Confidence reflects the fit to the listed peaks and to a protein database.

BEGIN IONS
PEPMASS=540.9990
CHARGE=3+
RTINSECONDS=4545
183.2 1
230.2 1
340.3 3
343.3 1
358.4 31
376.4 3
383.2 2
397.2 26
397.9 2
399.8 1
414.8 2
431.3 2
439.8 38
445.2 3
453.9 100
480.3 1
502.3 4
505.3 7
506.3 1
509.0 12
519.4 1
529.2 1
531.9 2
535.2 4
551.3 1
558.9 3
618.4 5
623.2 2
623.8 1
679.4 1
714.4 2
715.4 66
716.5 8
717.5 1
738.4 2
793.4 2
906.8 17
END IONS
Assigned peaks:
ion	m/z
y1	376.4
y2	505.3
y3	618.4
y4	715.4
b4^2	340.3
b5	793.4
b5^2	397.2
b6^2	453.9
b7^2	502.3
b8^2	558.9
y4^2 or y1-H2O	358.4
prec-H2O^3	535.2
y2 M+1	506.3
y4 M+1	716.5
Peptide matches:
- (tmt)-LHAQNIPLEK(tmt) - secure
Modified residues: a TMT 6/10/11-plex tag on the N-terminus and a TMT 6/10/11-plex tag on K10
Elemental formula: C68[13C]8H127N17[15N]2O19
Explained intensity: 73%
Bond coverage: 6 of 9
Taxon: Paratrimastix pyriformis
Measured neutral mass: 1619.975 Da
Order not shown by the fragments: L1-Q4

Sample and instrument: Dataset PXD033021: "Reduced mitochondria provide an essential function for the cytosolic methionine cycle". The sample under study is from Paratrimastix pyriformis. The peptides result from digestion with trypsin. Fragmentation was carried out by CID, with Orbitrap Fusion as the instrument. Fragments were measured at unit resolution, so match them within 0.5 m/z.